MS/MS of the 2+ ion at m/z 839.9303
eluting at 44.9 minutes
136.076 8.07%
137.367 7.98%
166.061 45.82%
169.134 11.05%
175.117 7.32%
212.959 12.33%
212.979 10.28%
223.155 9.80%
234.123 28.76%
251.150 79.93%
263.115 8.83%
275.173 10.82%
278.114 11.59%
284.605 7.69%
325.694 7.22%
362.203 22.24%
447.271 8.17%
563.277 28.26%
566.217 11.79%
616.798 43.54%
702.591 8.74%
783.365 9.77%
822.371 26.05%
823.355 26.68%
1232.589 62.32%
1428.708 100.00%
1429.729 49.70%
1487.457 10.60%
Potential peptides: {"IHPVPFNQEELEAR": "60%"}
Precursor neutral mass: 1677.846 Da
Annotation: y1 175.117 | a2 223.155 | b2 251.150 | b4 447.271 | y10 2+ 616.798 | y10 1232.589 | y12 1428.708

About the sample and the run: This one is from Bos taurus. The sample: strain: German Holstein; material: kidney cortex and medulla; medium: total mixed ration, 15% crude protein. enzyme=trypsin. The spectra were recorded on Q Exactive HF.